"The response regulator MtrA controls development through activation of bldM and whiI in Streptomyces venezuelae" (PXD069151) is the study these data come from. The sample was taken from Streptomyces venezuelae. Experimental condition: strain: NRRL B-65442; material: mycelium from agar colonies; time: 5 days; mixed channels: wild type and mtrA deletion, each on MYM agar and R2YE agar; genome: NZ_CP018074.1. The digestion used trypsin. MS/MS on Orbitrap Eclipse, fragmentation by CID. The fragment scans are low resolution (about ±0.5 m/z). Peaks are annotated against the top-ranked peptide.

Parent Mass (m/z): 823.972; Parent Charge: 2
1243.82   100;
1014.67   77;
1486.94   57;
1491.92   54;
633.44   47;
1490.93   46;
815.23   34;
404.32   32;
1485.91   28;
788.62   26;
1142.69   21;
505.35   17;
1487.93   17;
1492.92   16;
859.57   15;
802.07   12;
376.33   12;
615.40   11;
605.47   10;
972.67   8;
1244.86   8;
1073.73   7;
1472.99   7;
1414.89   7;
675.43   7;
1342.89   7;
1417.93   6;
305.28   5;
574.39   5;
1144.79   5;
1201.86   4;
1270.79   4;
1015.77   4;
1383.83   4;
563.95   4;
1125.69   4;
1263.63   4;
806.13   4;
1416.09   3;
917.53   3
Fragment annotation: a1 = 376.33 | b1 = 404.32 | b2 = 505.35 | y6 = 574.39 | a3 = 605.47 | b3-H2O = 615.40 | b3 = 633.44 | y7 = 675.43 | y8 = 788.62 | prec-H2O++ = 815.23 | b5 = 859.57 | y9 = 917.53 | b6 = 972.67 | y10 = 1014.67 | y10 isotope = 1015.77 | b7 = 1073.73 | y11-NH3 = 1125.69 | y11 = 1142.69 | b8 = 1144.79 | b9 = 1201.86 | y12 = 1243.82 | y12 isotope = 1244.86 | b10-H2O = 1270.79 | b11-H2O = 1383.83 | b12 = 1472.99
Matches:
- (+304.21)-VTQPELTAGSLAR	confident
Molecular formula: C65[13C]7H124N18[15N]2O23
Theoretical neutral mass: 1645.9324 Da
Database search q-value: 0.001
Protein match: YoaR-like putative peptidoglycan binding domain-containing protein (DEJ46_35450, A0A5P2B1G0)
Location: 346-358
Organism: Streptomyces venezuelae
Precursor neutral mass: 1645.929 Da